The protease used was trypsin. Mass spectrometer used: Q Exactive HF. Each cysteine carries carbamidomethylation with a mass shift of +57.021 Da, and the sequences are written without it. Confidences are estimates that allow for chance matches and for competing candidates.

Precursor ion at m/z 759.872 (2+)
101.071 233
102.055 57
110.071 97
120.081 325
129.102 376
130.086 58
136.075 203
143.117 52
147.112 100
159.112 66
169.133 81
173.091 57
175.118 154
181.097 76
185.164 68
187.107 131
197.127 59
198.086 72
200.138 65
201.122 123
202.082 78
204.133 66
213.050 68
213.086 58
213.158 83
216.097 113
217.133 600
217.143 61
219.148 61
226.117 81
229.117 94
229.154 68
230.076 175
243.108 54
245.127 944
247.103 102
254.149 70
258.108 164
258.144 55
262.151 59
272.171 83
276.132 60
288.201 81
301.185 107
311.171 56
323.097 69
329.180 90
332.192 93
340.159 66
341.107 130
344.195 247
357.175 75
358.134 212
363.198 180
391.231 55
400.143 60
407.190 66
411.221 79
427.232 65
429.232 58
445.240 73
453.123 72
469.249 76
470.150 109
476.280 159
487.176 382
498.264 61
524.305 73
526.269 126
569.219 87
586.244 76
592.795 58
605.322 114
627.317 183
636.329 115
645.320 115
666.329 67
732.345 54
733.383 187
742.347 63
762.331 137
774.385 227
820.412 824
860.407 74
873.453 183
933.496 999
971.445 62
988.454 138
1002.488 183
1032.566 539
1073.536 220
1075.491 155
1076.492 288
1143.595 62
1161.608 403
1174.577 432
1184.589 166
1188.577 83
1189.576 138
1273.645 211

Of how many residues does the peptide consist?
Length: 13 residues.

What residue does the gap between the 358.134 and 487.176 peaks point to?
The match is glutamate (E): gap 129.042, residue mass 129.043.

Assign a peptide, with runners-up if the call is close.
DNQEVLSQELTSR
Conf.: 99%

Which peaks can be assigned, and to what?
imm(Q): 101.071
imm(E): 102.055
y1+: 175.118
a2+: 202.082
b2-NH3+: 213.050
b2+: 230.076
y2+: 262.151
internal LSQ-H2O: 311.171
internal LSQ: 329.180
b3-NH3+: 341.107
internal QEV: 357.175
b3+: 358.134
y3+: 363.198
internal EVLS: 429.232
b4-NH3+: 470.150
y4+: 476.280
b4+: 487.176
b5-NH3+: 569.219
b5+: 586.244
y5+: 605.322
y11-H2O++: 636.329
y6+: 733.383
y7+: 820.412
y8+: 933.496
y9+: 1032.566
y10-H2O+: 1143.595
y10+: 1161.608

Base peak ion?
mz=933.496; ion=y8+; description=the last 8 residues (LSQELTSR), charge 1+

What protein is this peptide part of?
Centrosome-associated protein CEP250-like (LOC116292767, A0A6P8HHX7, Actinia tenebrosa), residues 428 to 440.